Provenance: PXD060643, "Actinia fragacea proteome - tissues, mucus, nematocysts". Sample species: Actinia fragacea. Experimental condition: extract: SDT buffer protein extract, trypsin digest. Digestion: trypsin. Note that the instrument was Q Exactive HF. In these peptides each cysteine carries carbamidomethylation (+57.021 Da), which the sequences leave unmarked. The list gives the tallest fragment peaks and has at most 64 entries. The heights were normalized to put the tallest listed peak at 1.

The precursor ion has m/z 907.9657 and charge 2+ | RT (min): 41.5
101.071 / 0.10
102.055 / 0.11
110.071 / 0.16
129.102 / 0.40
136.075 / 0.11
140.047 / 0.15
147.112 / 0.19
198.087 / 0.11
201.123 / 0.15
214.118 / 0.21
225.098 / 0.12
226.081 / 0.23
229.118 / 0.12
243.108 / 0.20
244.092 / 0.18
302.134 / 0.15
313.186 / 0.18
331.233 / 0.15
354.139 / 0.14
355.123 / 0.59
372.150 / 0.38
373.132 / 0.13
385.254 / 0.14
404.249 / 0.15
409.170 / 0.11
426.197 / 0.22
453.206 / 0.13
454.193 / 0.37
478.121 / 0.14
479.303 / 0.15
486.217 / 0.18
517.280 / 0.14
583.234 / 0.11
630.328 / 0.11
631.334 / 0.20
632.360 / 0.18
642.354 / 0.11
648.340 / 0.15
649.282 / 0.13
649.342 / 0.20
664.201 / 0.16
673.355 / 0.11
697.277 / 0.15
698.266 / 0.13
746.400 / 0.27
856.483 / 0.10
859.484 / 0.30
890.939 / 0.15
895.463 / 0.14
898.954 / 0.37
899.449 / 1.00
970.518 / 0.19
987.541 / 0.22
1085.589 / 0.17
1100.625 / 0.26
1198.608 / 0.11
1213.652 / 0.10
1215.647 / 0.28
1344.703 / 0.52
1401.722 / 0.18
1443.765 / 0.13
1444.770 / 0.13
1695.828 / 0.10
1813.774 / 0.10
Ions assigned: a1+ (101.07); Imm-E (102.06); y1-H2O+ (129.10); y1+ (147.11); EV-CO internal (201.12); b2-H2O+ (225.10); b2-NH3+ (226.08); EV internal (229.12); b2+ (243.11); NE internal (244.09); b3-H2O+ (354.14); b3-NH3+ (355.12); b3+ (372.15); y3+ (404.25); b4-H2O+ (453.21); b4-NH3+ (454.19); EDLQ internal (486.22); b5-NH3+ (583.23); y5+ (632.36); b6-H2O+ (697.28); b6-NH3+ (698.27); y6+ (746.40); y7+ (859.48); p-H2O++ (898.95); p-NH3++ (899.45); y8-NH3+ (970.52); y8+ (987.54); y9+ (1100.63); y10+ (1215.65); y11+ (1344.70); y12+ (1443.77); y12+ M+1 (1444.77)
Assignment: QNEVEDLQLNLDKEK
Estimated confidence: probable
Other possibilities: none
Modifications: none | Chemical formula: C76H127N21O30 | Calculated monoisotopic mass: 1813.9058 Da | Error: +6.1 ppm | Share of listed intensity explained: 64% | Source protein: Myosin-10-like (LOC116307794, A0A6P8J216) | Measured neutral mass: 1813.917 Da | Order not fixed by the main ion series: Q1-N2, L11-D12, K13-E14